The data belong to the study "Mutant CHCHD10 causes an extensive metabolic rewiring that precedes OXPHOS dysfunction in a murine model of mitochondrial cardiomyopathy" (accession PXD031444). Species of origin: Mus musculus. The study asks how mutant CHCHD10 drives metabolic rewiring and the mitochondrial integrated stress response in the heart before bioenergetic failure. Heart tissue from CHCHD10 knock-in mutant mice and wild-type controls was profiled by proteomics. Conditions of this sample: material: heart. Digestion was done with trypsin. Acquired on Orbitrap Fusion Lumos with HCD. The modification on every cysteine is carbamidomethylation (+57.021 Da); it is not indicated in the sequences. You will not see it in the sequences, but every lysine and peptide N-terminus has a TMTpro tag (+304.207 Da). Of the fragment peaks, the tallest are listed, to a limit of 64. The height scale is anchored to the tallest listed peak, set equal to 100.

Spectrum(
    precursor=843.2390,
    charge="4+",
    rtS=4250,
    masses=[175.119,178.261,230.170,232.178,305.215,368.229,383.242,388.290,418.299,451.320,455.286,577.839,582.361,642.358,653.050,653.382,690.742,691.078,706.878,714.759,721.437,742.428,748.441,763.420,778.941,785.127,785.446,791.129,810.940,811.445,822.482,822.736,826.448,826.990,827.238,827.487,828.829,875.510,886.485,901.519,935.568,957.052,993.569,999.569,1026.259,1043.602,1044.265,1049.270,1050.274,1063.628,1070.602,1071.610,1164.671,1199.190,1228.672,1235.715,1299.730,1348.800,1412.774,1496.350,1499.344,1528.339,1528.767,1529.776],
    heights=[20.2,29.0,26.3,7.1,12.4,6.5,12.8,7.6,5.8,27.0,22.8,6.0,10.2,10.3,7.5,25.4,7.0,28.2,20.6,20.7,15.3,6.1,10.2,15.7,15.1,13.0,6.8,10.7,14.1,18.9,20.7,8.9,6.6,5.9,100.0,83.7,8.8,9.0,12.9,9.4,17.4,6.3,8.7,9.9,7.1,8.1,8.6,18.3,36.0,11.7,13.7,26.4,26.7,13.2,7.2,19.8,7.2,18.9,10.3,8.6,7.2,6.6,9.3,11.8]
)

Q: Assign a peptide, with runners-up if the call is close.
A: KGDSSAEELKLATQLTGPVM(+15.99)PIR, 0.99

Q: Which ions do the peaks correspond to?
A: 827.24 (precursor-CH4SO^4) | 827.49 (precursor-CH4SO^4 13C) | 691.08 (b11^3) | 1164.67 (y11-CH4SO) | 653.38 (b10^3) | 455.29 (b3^2) | 822.48 (y8-CH4SO) | 714.76 (b12^3) | 706.88 (b8^2) | 175.12 (y1) | 1235.72 (y12-CH4SO) | 1348.80 (y13-CH4SO) | 935.57 (y9-CH4SO) | 763.42 (b9^2) | 721.44 (y7-CH4SO) | 886.49 (y8) | 305.22 (whole tag) | 1063.63 (y10-CH4SO) | 791.13 (b14^3) | 642.36 (b7^2) | 748.44 (b13^3) | 999.57 (y9) | 828.83 (b15^3) | 1228.67 (y11) | 368.23 (y3-NH3) | 577.84 (b6^2)

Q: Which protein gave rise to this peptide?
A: Large ribosomal subunit protein eL13 (Rpl13, P47963), residues 136 to 158.

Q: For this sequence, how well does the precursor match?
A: The calculated m/z is 843.2363, so the error is +3.3 ppm.